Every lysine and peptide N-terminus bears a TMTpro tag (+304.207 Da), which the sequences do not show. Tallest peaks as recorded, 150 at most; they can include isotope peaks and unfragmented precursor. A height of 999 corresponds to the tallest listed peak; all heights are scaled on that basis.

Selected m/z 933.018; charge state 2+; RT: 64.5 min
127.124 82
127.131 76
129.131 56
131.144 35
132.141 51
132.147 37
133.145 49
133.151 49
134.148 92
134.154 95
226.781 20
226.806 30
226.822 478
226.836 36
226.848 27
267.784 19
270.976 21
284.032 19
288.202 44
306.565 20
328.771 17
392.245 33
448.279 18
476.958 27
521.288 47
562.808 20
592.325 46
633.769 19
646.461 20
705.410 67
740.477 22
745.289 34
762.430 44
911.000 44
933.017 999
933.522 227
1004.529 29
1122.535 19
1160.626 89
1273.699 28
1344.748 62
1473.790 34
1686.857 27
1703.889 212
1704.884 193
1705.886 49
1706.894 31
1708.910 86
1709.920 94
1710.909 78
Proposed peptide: SEALGVSTVTAGAELR (prob. 0.90)
Modified residues: only the fixed ones | Backbone bonds with an ion: 7 of 15 | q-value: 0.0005
What each peak is: 127.124 is reporter ion, 127.131 is reporter ion, 129.131 is reporter ion, 131.144 is reporter ion, 132.141 is reporter ion, 132.147 is reporter ion, 133.145 is reporter ion, 133.151 is reporter ion, 134.148 is reporter ion, 134.154 is reporter ion, 288.202 is y2, 392.245 is b1, 521.288 is b2, 592.325 is b3, 705.410 is b4, 762.430 is b5, 933.017 is precursor²⁺, 933.522 is precursor²⁺ M+1, 1004.529 is y10, 1160.626 is y12, 1273.699 is y13, 1344.748 is y14, 1473.790 is y15

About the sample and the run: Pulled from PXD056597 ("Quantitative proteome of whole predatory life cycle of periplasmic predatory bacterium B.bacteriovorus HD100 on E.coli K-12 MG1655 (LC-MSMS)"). Species of origin: Bdellovibrio bacteriovorus HD100. Experimental condition: strain: HD100 and K-12 MG1655; material: cell pellet; genotype: wild type; medium: Ca/HEPES buffer. Proteins were digested with trypsin. Instrument: Orbitrap Fusion Lumos.